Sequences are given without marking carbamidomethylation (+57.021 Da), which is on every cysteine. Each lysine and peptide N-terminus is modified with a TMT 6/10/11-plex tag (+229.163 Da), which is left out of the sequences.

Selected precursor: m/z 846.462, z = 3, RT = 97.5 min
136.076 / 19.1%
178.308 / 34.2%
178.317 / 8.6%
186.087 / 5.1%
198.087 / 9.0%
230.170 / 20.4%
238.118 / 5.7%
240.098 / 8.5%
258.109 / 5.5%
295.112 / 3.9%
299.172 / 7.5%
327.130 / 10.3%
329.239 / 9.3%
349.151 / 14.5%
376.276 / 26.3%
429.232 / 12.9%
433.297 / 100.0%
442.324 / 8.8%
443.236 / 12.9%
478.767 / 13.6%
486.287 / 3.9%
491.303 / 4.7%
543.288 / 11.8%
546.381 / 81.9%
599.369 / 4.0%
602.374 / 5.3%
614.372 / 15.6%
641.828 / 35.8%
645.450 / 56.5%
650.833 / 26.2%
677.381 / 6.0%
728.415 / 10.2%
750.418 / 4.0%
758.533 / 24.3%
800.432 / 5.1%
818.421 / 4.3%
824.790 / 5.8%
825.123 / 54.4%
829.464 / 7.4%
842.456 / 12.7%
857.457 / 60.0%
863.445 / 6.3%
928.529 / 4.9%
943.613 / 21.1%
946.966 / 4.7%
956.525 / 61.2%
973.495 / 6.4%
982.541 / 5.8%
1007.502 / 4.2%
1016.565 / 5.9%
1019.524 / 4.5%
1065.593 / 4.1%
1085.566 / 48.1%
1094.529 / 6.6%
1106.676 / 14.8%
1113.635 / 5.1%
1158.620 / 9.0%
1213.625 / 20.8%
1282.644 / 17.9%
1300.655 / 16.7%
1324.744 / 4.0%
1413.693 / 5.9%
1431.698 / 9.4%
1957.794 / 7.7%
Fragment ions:
376.276,y1 +K
433.297,y2 +G
546.381,y3 +L
645.450,y4 +V
758.533,y5 +L
943.613,y7 +GQ
1106.676,y8 +Y
1324.744,y10 +SM
329.239,b1 +V
442.324,b2 +I
614.372,b4 +GD
728.415,b5 +N
857.457,b6 +E
956.525,b7 +V
1085.566,b8 +E
1213.625,b9 +Q
1300.655,b10 +S
1431.698,b11 +M
1282.644,b10-H2O
1413.693,b11-H2O
829.464,a6
928.529,a7
186.087,int. GQ
240.098,int. EQ-H2O
258.109,int. EQ
295.112,int. MY
299.172,int. GQL
349.151,int. YGQ
136.076,immonium Y
230.170,whole tag
Top candidate: VIGDNEVEQSMYGQLVLGK
Probability: 0.99
Not ruled out: none close
Modifications: only the fixed ones; Calculated mass: 2536.3613 Da; Intensity explained: 66%

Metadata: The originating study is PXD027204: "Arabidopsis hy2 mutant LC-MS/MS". The biological material was derived from Arabidopsis thaliana. Sample conditions: strain: Col-4; material: seedlings; genotype: wild type; medium: half-strength Murashige and Skoog, 1% sucrose, agar; fraction: 5. The digesting enzyme was trypsin. The measurements used Orbitrap Fusion Lumos as the mass spectrometer and HCD for fragmentation.